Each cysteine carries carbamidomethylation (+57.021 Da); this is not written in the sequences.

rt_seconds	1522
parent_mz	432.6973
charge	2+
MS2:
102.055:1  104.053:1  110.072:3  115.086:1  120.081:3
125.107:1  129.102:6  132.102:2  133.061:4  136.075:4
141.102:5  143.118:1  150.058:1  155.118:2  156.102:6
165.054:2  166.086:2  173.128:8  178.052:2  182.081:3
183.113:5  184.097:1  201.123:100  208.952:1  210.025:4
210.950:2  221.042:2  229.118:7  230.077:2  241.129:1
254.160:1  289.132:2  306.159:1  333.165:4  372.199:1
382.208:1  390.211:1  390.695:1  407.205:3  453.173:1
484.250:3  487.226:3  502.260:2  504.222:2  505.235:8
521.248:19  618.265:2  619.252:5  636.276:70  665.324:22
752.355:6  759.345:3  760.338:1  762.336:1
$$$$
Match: DIDNTRM, 99%
Molecular formula: C33H57N11O14S | Calculated mass: 863.3807 Da | Backbone bonds with an ion: 5 of 6 | Species: Homo sapiens | Neutral mass: 863.380 Da | Residues whose order the peaks leave open: D1-I2
What each peak is: immonium M (104.053); y1 (150.058); a2 (201.123); b2 (229.118); int DN (230.077); y2-17 (289.132); y2 (306.159); int NTR (372.199); y3 (407.205); int DNTR (487.226); y4-17 (504.222); y4 (521.248); y5-18 (618.265); y5-17 (619.252); y5 (636.276)

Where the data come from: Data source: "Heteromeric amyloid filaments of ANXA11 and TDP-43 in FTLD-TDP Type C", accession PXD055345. Biological source: Homo sapiens. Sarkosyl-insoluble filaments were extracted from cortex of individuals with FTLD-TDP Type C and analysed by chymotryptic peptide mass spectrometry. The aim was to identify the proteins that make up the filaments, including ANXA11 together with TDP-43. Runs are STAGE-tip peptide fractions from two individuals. Sample conditions: material: prefrontal cortex, sarkosyl-insoluble filament extract; clinical group: FTLD-TDP type C; extract: sarkosyl-insoluble, chymotrypsin digest; fraction: 1. The digestion used chymotrypsin. The instrument in this experiment was Q Exactive Plus; ions were fragmented by HCD.